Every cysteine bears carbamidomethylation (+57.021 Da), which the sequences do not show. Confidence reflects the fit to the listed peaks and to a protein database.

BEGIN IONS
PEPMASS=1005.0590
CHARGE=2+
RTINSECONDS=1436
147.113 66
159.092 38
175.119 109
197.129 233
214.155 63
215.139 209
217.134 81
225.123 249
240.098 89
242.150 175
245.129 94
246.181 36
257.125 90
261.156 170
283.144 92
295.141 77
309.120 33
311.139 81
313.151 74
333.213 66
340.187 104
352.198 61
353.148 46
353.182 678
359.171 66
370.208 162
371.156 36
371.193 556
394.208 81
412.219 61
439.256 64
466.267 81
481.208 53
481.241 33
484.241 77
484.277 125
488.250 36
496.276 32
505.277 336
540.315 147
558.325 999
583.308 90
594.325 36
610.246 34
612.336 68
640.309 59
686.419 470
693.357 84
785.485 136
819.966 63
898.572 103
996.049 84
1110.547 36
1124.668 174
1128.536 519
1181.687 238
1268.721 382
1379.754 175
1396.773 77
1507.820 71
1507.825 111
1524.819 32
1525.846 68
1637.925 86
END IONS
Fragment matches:
m/z 147.11: y1 +K
m/z 246.18: y2 +V
m/z 333.21: y3 +S
m/z 558.33: y6 +PGA
m/z 686.42: y7 +K
m/z 785.49: y8 +V
m/z 898.57: y9 +L
m/z 540.32: y6-H2O
m/z 242.15: a2
m/z 370.21: a3
m/z 996.05: precursor-H2O 2+
m/z 313.15: internal PGAS
m/z 371.19: internal GAEL
m/z 412.22: internal PGASV
Candidates:
* (ac)-QVQLQQSGAELVKPGASVK (good, 90%)
Modifications: acetylation on the N-terminus
Elemental formula: C87H149N25O29
Theoretical neutral mass: 2008.0953 Da
Cleavages seen: 7 of 18
Precursor neutral mass: 2008.103 Da
Order taken from the database: Q1-E10, P14-A16

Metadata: The proteins underwent trypsin digestion. Instrument: Q Exactive.